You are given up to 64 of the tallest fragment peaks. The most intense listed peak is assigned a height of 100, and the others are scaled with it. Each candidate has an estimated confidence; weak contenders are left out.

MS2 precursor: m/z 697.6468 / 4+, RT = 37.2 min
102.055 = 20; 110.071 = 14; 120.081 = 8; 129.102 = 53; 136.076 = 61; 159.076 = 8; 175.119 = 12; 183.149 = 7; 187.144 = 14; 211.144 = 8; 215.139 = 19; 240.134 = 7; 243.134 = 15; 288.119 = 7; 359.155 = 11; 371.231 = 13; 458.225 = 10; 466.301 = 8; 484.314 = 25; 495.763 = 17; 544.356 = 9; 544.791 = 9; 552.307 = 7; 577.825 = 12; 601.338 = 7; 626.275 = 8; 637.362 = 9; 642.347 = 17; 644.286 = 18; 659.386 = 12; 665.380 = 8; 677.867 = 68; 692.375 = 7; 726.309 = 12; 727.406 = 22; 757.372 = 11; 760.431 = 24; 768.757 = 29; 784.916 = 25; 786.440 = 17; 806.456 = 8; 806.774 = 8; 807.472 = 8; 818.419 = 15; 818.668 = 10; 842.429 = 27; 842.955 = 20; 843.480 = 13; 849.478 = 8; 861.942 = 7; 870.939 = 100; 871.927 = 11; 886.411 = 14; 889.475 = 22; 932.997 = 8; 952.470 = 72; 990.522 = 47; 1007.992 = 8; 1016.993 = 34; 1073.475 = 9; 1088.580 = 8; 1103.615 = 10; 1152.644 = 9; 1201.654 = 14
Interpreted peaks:
mz,ion
102.055,immonium E
110.071,immonium H
175.119,y1
215.139,a2
243.134,b2
371.231,b3
466.301,b4-H2O
484.314,b4
495.763,y8(2+)
544.356,y4
552.307,y9(2+)
637.362,y11(2+)
642.347,y5-NH3
659.386,y5
760.431,y6
768.757,y21(3+)
786.440,b15(2+)
806.456,y22(3+)
807.472,y15(2+)
889.475,y7
990.522,y8
1103.615,y9
1152.644,y21(2+)
Plausible peptides:
- IEKLPLVDEHGVLAGLITETDIQKR [confident]
Mods: none; Chemical formula: C124H211N33O39; Precursor mass error: +1.4 ppm; Bonds covered: 13 of 24; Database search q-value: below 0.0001; Source protein: Inosine-5'-monophosphate dehydrogenase (guaB, B2UQ38); Residues: 180-204; Taxon: Akkermansia muciniphila; Neutral mass: 2786.558 Da
Probable co-eluting peptide: TGEAVGEIEYGDDVAELSILREHMR, 4+, precursor 698.09. Ions: b2 159.076, b3 288.119, b4 359.155, b5 458.225, b7 644.286, b8 757.372, b9 886.411

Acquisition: The origin of the sample is Akkermansia muciniphila ATCC BAA-835. The sample: strain: MucT (ATCC BAA-835); material: cells; medium: basal medium; treatment: vehicle control; time: 21 h. The proteins underwent trypsin digestion. How were the spectra acquired? On Orbitrap Exploris 480, using HCD.